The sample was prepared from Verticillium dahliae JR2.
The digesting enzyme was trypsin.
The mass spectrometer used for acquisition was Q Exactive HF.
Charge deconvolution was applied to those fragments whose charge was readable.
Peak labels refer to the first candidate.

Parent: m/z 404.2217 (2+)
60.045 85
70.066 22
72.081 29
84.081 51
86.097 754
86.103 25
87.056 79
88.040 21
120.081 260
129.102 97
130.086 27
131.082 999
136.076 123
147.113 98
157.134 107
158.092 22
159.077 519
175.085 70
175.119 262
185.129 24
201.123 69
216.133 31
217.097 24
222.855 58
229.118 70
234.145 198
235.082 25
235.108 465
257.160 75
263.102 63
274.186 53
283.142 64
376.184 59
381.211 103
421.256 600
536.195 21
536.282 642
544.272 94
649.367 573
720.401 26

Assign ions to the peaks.
60.045: a1, 72.081: imm(V), 86.097: imm(L/I), 88.040: imm(D), 120.081: imm(F), 131.082: a2, 157.134: AL-CO internal, 158.092: y1-NH3, 159.077: b2, 175.119: y1, 185.129: AL internal, 201.123: LD-CO internal, 229.118: LD internal, 235.108: DF-CO internal, 257.160: y2-NH3, 263.102: DF internal, 274.186: y2, 376.184: LDF internal, 421.256: y3, 536.282: y4, 649.367: y5, 720.401: y6

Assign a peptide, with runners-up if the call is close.
- SALDFVR [0.99]

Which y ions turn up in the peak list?
y1, y2, y3, y4, y5 and y6.

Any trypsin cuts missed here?
None were missed.

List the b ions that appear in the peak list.
b2.

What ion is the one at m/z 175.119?
The peak at m/z 175.119 belongs to y1, i.e. the last residue (R), charge 1+.